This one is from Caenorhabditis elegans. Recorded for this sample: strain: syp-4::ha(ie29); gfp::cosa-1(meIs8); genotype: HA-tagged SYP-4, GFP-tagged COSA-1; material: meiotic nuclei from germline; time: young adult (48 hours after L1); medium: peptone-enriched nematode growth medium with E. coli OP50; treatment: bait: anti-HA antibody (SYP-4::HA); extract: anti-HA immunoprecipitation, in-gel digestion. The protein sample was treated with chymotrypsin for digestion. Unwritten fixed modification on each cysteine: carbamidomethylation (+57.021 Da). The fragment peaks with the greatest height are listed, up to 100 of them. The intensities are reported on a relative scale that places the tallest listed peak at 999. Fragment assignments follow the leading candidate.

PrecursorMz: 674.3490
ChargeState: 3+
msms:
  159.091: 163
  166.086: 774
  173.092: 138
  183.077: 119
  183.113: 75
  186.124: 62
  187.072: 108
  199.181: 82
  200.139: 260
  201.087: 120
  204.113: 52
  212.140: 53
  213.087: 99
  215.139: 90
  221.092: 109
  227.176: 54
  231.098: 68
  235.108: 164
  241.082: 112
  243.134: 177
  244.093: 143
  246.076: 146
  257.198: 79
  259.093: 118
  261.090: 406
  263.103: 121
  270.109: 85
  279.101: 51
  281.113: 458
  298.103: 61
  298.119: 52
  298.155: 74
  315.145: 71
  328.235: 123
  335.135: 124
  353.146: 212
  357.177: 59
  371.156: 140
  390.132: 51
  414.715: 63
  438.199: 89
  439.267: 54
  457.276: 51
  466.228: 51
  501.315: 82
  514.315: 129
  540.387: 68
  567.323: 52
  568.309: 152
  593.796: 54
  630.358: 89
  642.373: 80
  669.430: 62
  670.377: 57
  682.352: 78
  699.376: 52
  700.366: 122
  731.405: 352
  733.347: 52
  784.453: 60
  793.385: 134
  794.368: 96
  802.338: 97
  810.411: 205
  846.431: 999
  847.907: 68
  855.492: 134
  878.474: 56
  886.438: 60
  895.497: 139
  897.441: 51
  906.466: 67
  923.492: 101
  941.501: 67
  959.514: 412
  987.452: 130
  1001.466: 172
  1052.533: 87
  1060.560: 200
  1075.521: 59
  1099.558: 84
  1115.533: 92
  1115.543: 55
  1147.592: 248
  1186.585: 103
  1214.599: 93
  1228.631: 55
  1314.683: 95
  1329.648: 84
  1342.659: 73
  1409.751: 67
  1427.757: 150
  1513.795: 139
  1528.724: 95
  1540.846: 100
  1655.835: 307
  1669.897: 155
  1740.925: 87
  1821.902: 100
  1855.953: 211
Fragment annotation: 166.086 [y1], 281.113 [y2], 568.309 [y10^2+], 1821.902 [y15], 200.139 [b2], 328.235 [b3], 514.315 [b4], 642.373 [b5], 886.438 [b7], 1001.466 [b8], 1186.585 [b10], 593.796 [b10^2+], 1314.683 [b11], 1427.757 [b12], 1540.846 [b13], 1669.897 [b14], 1740.925 [b15], 1855.953 [b16], 263.103 [y2-H2O], 183.113 [b2-NH3], 1409.751 [b12-H2O], 159.091 [imm. W]
Assignment: AKKWQDEDGKKLIEADF 99%
Modifications: none | Monoisotopic mass: 2020.0266 Da | Precursor mass error: -0.7 ppm | Bond coverage: 13 of 16 | From protein: Large ribosomal subunit protein uL3 (rpl-3, P50880) | Measured neutral mass: 2020.025 Da